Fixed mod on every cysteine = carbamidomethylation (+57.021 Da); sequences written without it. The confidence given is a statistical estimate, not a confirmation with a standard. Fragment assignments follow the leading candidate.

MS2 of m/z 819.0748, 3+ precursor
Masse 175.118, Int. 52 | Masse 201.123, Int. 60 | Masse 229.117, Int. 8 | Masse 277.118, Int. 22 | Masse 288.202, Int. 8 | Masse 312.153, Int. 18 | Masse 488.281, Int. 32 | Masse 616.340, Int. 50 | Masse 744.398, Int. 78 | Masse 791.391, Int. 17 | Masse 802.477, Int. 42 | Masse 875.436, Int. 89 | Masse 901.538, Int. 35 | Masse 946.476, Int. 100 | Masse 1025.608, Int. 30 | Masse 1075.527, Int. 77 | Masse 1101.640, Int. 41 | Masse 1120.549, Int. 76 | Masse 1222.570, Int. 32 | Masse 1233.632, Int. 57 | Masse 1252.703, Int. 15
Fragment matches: y(1) at 175.12; a(2) at 201.12; b(2) at 229.12; internal FE at 277.12; y(2) at 288.20; b(3)-H2O at 312.15; y(4) at 488.28; y(5) at 616.34; y(6) at 744.40; y(7) at 875.44; y(8) at 946.48; b(10) at 1120.55; b(11) at 1233.63
Sequence: DLTIAKYDAELFEAMQQEALR
Assignment confidence: 99%
Formula: C108H171N27O36S; Calculated monoisotopic mass: 2454.2101 Da; Error: -3.1 ppm; Intensity explained: 69%; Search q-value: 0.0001; Protein: Serine hydroxymethyltransferase 2 (glyA2, Q88Q27); Precursor neutral mass: 2454.203 Da

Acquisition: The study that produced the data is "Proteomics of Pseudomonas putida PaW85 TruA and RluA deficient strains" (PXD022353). Sample source (organism): Pseudomonas putida KT2440. Experimental condition: strain: PaW85 (KT2440 isogenic); material: whole cells; genotype: truA deletion; medium: M9 glucose + casamino acids; time: mid-log phase. Cleavage enzyme: trypsin. Spectra were acquired on LTQ Orbitrap XL.